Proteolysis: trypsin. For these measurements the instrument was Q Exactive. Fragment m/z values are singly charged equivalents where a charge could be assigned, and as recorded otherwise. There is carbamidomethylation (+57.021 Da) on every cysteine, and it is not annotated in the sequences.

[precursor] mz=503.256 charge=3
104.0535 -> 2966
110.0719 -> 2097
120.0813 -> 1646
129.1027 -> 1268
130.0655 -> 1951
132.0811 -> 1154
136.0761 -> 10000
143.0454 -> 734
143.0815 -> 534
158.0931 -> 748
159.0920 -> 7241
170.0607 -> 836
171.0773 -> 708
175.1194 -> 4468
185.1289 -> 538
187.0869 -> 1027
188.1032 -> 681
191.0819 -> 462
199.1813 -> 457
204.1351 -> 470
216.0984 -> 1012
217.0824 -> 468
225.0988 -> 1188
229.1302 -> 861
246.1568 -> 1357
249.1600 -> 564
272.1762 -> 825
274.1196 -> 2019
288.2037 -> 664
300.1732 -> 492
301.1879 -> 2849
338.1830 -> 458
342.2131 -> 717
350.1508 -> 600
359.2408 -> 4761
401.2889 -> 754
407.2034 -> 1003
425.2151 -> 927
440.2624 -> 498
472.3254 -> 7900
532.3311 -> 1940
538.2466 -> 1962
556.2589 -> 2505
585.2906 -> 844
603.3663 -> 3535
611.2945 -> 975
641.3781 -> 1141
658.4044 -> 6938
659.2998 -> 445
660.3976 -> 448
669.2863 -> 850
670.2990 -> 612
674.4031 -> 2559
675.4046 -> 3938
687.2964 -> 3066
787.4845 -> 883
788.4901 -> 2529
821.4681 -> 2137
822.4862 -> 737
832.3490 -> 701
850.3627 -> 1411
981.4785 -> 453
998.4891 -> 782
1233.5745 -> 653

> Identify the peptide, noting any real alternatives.
HSISMMYWLLAR [confident, 99%]

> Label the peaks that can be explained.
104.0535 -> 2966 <immonium M>
110.0719 -> 2097 <immonium H>
120.0813 -> 1646 <?>
129.1027 -> 1268 <?>
130.0655 -> 1951 <?>
132.0811 -> 1154 <?>
136.0761 -> 10000 <immonium Y>
143.0454 -> 734 <?>
143.0815 -> 534 <?>
158.0931 -> 748 <y1-NH3>
159.0920 -> 7241 <immonium W>
170.0607 -> 836 <?>
171.0773 -> 708 <?>
175.1194 -> 4468 <y1>
185.1289 -> 538 <int LA>
187.0869 -> 1027 <?>
188.1032 -> 681 <?>
191.0819 -> 462 <?>
199.1813 -> 457 <?>
204.1351 -> 470 <?>
216.0984 -> 1012 <?>
217.0824 -> 468 <?>
225.0988 -> 1188 <b2>
229.1302 -> 861 <y2-NH3>
246.1568 -> 1357 <y2>
249.1600 -> 564 <?>
272.1762 -> 825 <int WL-CO>
274.1196 -> 2019 <?>
288.2037 -> 664 <?>
300.1732 -> 492 <int WL>
301.1879 -> 2849 <?>
338.1830 -> 458 <b3>
342.2131 -> 717 <y3-NH3>
350.1508 -> 600 <int YW>
359.2408 -> 4761 <y3>
401.2889 -> 754 <?>
407.2034 -> 1003 <b4-H2O>
425.2151 -> 927 <b4>
440.2624 -> 498 <?>
472.3254 -> 7900 <y4>
532.3311 -> 1940 <?>
538.2466 -> 1962 <b5-H2O>
556.2589 -> 2505 <b5>
585.2906 -> 844 <?>
603.3663 -> 3535 <?>
611.2945 -> 975 <?>
641.3781 -> 1141 <y5-NH3>
658.4044 -> 6938 <y5>
659.2998 -> 445 <a6>
660.3976 -> 448 <?>
669.2863 -> 850 <b6-H2O>
670.2990 -> 612 <?>
674.4031 -> 2559 <?>
675.4046 -> 3938 <?>
687.2964 -> 3066 <b6>
787.4845 -> 883 <?>
788.4901 -> 2529 <?>
821.4681 -> 2137 <y6>
822.4862 -> 737 <?>
832.3490 -> 701 <b7-H2O>
850.3627 -> 1411 <b7>
981.4785 -> 453 <?>
998.4891 -> 782 <?>
1233.5745 -> 653 <?>

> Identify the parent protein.
Small ribosomal subunit protein uS2 (Tb11.01.2680, Q383I8), residues 205 to 216; number of other genes with the same peptide: 1.

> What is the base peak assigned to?
You are looking at immonium Y at m/z 136.0761, which corresponds to the immonium ion of tyrosine.

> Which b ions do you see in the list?
b2, b3, b4, b5, b6 and b7.

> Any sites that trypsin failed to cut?
None were missed.